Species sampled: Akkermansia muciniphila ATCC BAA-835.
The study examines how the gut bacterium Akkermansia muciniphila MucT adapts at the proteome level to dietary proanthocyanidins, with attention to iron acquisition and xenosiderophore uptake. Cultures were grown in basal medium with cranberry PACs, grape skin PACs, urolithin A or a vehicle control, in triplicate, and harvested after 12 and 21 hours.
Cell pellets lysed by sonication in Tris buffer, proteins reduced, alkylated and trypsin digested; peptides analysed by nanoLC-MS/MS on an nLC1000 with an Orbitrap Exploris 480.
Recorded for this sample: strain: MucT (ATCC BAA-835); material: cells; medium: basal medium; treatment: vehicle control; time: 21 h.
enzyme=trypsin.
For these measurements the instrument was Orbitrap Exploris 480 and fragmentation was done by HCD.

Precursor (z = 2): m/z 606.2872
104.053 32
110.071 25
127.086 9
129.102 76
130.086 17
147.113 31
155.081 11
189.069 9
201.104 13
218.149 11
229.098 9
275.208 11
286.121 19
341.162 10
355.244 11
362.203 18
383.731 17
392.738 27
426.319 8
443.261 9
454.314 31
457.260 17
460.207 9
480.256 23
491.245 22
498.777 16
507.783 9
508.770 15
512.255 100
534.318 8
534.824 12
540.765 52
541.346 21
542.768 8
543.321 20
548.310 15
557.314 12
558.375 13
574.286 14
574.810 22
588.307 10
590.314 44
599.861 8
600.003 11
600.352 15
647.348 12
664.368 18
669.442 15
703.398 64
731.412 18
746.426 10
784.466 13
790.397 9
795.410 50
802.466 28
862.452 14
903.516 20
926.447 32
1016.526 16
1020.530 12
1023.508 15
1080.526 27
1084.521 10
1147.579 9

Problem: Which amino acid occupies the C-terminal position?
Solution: K = lysine.

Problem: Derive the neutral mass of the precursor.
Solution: 1210.560 Da, found by subtracting 1.00728 from the m/z and multiplying the difference by 2.

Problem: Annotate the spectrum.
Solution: y8++ = 512.255 | y1-H2O = 129.102 | y9++ = 540.765 | y6 = 795.410 | M immonium = 104.053 | y7 = 926.447 | y1 = 147.113 | y9 = 1080.526 | y8-CH4SO++ = 480.256 | b3 = 286.121 | y6-CH4SO = 731.412 | y5 = 664.368 | y1-NH3 = 130.086 | y9-CH4SO = 1016.526 | y9-CH4SO++ = 508.770 | y8 = 1023.508 | precursor-CH4SO++ = 574.286 | y7-CH4SO = 862.452 | y5-NH3 = 647.348 | y2 = 275.208 | b2 = 189.069

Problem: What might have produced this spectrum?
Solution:
- MGPMMEM[Oxidation]IKK (near certain)
Looks chimeric with: RVVVSKDETVIVEGSAK (3+), giving y2 = 218.149 | b3 = 355.244 | y4 = 362.203 | b4 = 454.314 | y5 = 491.245 | b5 = 541.346 | y6 = 590.314 | b6 = 669.442 | y7 = 703.398 | b7 = 784.466 | y8 = 802.466 | y9 = 903.516 | y11 = 1147.579